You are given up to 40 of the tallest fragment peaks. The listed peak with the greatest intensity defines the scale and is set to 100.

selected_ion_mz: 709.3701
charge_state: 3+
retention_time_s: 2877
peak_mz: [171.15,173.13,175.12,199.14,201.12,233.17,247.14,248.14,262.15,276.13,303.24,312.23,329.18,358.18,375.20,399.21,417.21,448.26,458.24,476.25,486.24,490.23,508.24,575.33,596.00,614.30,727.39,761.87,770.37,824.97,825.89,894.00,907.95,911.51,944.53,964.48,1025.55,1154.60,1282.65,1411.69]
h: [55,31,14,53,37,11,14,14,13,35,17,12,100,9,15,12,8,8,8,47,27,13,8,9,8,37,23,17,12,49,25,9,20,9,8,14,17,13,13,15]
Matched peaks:
y_1+ +R 175.12
y_2+ +S 262.15
y_3+ +H 399.21
y_4+ +S 486.24
y_5+ +Q 614.30
y_6+ +I 727.39
y_7+ +K[+56.0262] 911.51
y_8+ +N 1025.55
y_9+ +E 1154.60
y_10+ +Q 1282.65
y_11+ +E 1411.69
y_14++ +FQQ 907.95
y_15++ +I 964.48
b_2+ +VV 199.14
b_3+ +I 312.23
y_12-NH3++ 761.87
y_13-NH3++ 825.89
a_2+ 171.15
int. FQ-CO 248.14
int. FQ 276.13
int. IQS 329.18
Plausible peptides: {"VVIFQQEQENK[+56.0262]IQSHSR": "very likely"}
Mods: propionylation on K11
Elemental formula: C92H148N28O30
Bonds covered: 13 of 16
Species: Homo sapiens
Measured neutral mass: 2125.088 Da

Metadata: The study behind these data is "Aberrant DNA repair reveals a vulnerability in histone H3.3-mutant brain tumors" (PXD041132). In terms of species, the sample is from Homo sapiens. The digestion used trypsin. Run on Q Exactive HF, fragmented with HCD.